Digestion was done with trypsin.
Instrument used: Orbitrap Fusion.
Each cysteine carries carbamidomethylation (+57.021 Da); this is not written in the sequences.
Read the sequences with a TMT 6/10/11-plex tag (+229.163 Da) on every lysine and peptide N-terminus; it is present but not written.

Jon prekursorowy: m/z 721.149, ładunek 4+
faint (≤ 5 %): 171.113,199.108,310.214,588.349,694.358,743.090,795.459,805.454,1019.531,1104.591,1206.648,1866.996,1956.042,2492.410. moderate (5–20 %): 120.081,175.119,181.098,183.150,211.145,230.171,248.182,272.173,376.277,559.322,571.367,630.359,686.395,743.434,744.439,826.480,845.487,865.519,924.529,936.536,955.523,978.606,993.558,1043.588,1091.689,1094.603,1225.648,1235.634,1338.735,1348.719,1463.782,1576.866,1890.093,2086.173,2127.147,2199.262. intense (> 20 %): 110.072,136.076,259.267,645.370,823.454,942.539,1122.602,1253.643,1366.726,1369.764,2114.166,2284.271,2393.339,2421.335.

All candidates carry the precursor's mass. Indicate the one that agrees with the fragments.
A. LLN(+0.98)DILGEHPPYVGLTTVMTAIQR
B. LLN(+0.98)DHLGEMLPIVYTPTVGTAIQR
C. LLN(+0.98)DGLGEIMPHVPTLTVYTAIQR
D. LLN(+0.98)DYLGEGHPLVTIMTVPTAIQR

Answer: B, LLN(+0.98)DHLGEMLPIVYTPTVGTAIQR. Matches (b and y ions) = 5 for A, 18 for B, 4 for C and 4 for D.

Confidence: good, 95%
Peak assignments: {"1122.602": "b(8)", "1253.643": "b(9)", "942.539": "y(9)", "1366.726": "b(10)", "823.454": "b(5)", "645.370": "y(6)", "136.076": "imm. Y", "110.072": "imm. H", "993.558": "b(7)", "686.395": "b(4)", "1463.782": "b(11)", "744.439": "y(7)", "1094.603": "a(8)", "1338.735": "a(10)", "936.536": "b(6)", "1225.648": "a(9)", "845.487": "y(8)", "230.171": "cleaved tag", "1576.866": "b(12)", "571.367": "b(3)", "183.150": "internal-LP-CO", "211.145": "internal-LP", "175.119": "y(1)", "1348.719": "b(10)-H2O", "1043.588": "y(10)", "1235.634": "b(9)-H2O", "924.529": "y(9)-H2O", "181.098": "internal-TP-H2O", "1206.648": "y(11)", "171.113": "internal-LG", "1104.591": "b(8)-H2O", "795.459": "a(5)", "199.108": "internal-TP", "588.349": "y(5)", "310.214": "internal-PIV"}